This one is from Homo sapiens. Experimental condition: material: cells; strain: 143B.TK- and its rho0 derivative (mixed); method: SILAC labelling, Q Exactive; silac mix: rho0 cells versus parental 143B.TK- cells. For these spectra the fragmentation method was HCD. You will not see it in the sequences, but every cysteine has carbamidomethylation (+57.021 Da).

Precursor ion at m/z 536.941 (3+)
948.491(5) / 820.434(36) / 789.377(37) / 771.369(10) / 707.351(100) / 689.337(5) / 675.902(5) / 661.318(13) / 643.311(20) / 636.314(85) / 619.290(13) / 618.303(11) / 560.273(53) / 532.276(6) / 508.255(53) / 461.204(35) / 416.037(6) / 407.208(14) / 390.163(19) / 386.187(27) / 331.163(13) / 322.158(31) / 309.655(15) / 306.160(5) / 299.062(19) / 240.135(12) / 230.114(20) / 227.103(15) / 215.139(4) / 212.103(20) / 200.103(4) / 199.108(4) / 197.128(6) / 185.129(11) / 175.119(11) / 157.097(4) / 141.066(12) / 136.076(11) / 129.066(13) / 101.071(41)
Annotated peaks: y1+ +R (175.119) | y2+ +M (306.160) | y3+ +T (407.208) | y4+ +T (508.255) | y5+ +Q (636.314) | y6+ +A (707.351) | y7+ +L (820.434) | y8+ +Q (948.491) | b2+ +PE (227.103) | b3+ +Y (390.163) | b4+ +A (461.204) | b5+ +V (560.273) | b6+ +T (661.318) | b7+ +Q (789.377) | y5-H2O+ (618.303) | y5-NH3+ (619.290) | y5-H2O++ (309.655) | y6-H2O+ (689.337) | b6-H2O+ (643.311) | b7-H2O+ (771.369) | a2+ (199.108) | a5+ (532.276) | int. LA (185.129) | int. AQ (200.103) | int. TQ-H2O (212.103) | int. TQ (230.114) | int. QTT (331.163) | imm(Q) (101.071) | imm(Y) (136.076)
Rank 1: PEYAVTQLAQTTMR - 99%
Modified residues: none
Formula: C69H113N19O23S
Share of listed intensity explained: 83%
Protein: Stomatin-like protein 2, mitochondrial (STOML2, Q9UJZ1)
Residues: 122-135
Organism: Homo sapiens